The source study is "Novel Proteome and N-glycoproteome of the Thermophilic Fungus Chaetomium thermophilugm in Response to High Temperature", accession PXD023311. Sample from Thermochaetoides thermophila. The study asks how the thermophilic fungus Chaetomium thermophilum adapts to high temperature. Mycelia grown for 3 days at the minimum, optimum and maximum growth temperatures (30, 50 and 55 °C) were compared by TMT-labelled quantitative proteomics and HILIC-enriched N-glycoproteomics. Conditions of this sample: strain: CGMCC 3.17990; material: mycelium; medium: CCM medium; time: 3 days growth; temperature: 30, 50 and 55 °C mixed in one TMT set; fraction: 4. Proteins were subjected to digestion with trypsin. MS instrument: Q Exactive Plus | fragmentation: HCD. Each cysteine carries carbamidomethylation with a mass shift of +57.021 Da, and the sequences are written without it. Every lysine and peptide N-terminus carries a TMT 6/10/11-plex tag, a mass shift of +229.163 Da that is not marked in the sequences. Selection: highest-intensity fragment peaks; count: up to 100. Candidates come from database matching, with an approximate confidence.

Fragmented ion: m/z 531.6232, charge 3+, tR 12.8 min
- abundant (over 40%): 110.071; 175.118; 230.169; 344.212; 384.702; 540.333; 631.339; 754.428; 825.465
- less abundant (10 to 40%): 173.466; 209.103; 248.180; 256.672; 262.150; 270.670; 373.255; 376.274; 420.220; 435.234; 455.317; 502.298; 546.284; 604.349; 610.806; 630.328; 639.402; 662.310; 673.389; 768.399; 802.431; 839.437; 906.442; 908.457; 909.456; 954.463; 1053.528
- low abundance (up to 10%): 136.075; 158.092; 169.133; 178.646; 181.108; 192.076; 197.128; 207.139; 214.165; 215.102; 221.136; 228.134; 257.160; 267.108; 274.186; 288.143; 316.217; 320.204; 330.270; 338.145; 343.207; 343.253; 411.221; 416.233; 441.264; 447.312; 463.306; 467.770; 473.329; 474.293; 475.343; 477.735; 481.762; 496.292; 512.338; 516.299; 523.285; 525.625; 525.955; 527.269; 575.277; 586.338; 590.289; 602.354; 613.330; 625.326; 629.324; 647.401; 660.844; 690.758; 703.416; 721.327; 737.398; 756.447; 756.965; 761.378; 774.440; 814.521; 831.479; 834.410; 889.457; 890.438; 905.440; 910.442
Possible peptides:
* NPVVDAHEEVVR (almost certain)
Mods: only the fixed ones; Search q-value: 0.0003; Protein's organism: Chaetomium thermophilum; Precursor neutral mass: 1591.848 Da; Residues the ladder does not order: none
Peak labels:
110.07 → Imm-H
158.09 → y1-NH3
169.13 → int PV-CO
175.12 → y1
181.11 → int AH-CO
197.13 → int PV
209.10 → int AH
215.10 → int VD
230.17 → tag ion
257.16 → y2-NH3
267.11 → int HE
274.19 → y2
316.22 → a1
338.15 → int AHE
344.21 → b1
373.26 → y3
384.70 → y6^2+
411.22 → int PVVD
420.22 → y7^2+
441.26 → b2
477.74 → y8^2+
481.76 → b7^2+
502.30 → y4
512.34 → a3
525.63 → precursor-H2O^3+
525.96 → precursor-H2O^3+ iso1
527.27 → y9^2+
540.33 → b3
546.28 → b8^2+
610.81 → b9^2+
613.33 → y5-H2O
625.33 → y11^2+
631.34 → y5
639.40 → b4
737.40 → b5-NH3
754.43 → b5
768.40 → y6
825.47 → b6
839.44 → y7
954.46 → y8
1053.53 → y9